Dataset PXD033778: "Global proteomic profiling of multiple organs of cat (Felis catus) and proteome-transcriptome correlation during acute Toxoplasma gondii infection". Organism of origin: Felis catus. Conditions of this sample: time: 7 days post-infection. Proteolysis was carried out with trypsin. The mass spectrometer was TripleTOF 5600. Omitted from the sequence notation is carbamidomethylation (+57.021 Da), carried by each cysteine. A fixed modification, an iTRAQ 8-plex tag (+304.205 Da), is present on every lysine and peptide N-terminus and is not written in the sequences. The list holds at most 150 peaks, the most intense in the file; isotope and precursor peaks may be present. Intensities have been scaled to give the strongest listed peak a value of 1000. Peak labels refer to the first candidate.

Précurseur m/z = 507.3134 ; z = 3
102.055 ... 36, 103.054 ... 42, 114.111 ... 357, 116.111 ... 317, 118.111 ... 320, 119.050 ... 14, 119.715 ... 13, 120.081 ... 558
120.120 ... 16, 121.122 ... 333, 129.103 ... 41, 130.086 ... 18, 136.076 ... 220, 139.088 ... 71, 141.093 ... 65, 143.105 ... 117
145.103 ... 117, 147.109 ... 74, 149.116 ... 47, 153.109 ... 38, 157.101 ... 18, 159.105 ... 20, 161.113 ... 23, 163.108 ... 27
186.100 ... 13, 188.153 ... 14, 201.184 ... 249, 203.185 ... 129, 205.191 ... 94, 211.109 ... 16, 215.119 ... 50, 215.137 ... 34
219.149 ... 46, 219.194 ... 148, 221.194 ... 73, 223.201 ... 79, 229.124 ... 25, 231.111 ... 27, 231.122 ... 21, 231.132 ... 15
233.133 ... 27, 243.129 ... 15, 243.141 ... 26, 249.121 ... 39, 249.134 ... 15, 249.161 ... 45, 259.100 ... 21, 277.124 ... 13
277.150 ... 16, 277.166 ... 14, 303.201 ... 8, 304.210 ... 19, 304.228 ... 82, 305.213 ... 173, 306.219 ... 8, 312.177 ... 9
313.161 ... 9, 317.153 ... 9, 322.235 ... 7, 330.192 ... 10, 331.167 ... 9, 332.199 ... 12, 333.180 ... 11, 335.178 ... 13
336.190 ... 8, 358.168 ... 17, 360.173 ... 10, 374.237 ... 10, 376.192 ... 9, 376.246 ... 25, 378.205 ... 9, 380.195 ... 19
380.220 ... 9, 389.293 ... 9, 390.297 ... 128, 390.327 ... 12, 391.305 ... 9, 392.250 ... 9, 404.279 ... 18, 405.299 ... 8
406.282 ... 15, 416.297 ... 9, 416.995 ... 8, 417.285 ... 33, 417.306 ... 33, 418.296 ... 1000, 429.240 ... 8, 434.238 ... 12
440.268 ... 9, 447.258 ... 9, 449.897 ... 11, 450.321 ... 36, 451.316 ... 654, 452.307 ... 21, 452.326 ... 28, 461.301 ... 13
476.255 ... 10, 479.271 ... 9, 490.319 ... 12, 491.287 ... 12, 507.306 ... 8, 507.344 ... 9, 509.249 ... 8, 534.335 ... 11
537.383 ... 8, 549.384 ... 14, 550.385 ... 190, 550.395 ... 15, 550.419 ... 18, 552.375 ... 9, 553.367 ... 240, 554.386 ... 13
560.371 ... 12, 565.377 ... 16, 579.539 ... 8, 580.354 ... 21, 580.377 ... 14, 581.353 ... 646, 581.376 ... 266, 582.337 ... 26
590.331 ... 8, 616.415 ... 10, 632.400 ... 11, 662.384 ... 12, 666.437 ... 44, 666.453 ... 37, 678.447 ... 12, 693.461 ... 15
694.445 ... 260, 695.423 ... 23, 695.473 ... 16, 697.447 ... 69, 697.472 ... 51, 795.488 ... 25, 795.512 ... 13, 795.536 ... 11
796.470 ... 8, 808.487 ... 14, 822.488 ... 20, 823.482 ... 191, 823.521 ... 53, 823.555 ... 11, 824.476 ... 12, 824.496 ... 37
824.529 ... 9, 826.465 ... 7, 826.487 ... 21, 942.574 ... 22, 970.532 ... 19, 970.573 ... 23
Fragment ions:
ion	m/z
immonium E	102.055
reporter	114.111
reporter	116.111
reporter	118.111
reporter	120.120
reporter	121.122
immonium Y	136.076
tag ion	305.213
tag ion isotope	306.219
a1	390.297
b1	418.296
y1	451.316
y2	550.385
a2	553.367
b2	581.353
a3	666.453
b3	694.445
y3	697.447
a4	795.488
y4-H2O	808.487
b4	823.482
y4	826.487
b5	970.573
Sequences that fit:
1. LYIEFVK	firm, 99%
Mods: only the fixed ones
Elemental formula: C60[13C]14H118N14[15N]2O17
Precursor mass error: -5.8 ppm
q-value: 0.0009
Protein: Malectin domain-containing protein (MLEC, A0ABI7YKU8)
Position in protein: 189-195
Taxon: Felis catus
Stretches of unproven order: none